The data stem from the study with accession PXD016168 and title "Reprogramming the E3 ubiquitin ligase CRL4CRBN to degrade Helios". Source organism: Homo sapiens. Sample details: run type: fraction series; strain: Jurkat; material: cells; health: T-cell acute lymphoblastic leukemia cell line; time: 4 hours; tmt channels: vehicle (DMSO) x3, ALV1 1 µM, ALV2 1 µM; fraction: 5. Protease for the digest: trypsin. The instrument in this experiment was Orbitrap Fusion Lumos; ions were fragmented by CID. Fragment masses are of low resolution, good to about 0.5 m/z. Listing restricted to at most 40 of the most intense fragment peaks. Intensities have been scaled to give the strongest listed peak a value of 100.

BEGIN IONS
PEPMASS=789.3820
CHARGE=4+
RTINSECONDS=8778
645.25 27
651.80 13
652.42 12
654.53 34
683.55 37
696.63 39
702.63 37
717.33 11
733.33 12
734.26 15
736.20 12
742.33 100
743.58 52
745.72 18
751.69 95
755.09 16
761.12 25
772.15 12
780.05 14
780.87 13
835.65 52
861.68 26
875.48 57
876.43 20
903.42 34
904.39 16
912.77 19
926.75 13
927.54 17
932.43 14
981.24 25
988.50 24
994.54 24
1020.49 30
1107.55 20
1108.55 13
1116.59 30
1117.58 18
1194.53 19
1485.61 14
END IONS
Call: (tmt)-LTQGMDIQWMHVPGHSGFIGNEEADR
Assignment confidence: very high, 99%
Not ruled out: n/a
PTMs: a TMT 6/10/11-plex tag on the N-terminus | Elemental formula: C134[13C]4H209N38[15N]O42S2 | Calculated mass: 3153.4963 Da | Precursor error: +0.8 ppm | Explained intensity: 66% | Cleavages seen: 11 of 25 | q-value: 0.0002 | Protein: Ribonuclease H1 (RNASEH1, O60930) | Location: 250-275 | Protein's organism: Homo sapiens | Precursor neutral mass: 3153.499 Da | Residues whose order the peaks leave open: L1-D6, M10-V12, P13-G14, I19-G20, N21-R26
Fragment annotation:
m/z 733.33: y6
m/z 903.42: y8
m/z 1107.55: y10
m/z 1194.53: y11
m/z 1485.61: y14
m/z 875.48: b6
m/z 988.50: b7
m/z 1116.59: b8
m/z 651.80: b9++
m/z 835.65: b12++
m/z 912.77: b14++
m/z 981.24: b15++
m/z 654.53: b15+++
m/z 683.55: b16+++
m/z 702.63: b17+++
m/z 751.69: b18+++
m/z 742.33: b5-H2O
m/z 861.68: y16++ or y23+++
m/z 876.43: b6 isotope
m/z 904.39: y8 isotope
m/z 1108.55: y10 isotope
m/z 1117.58: b8 isotope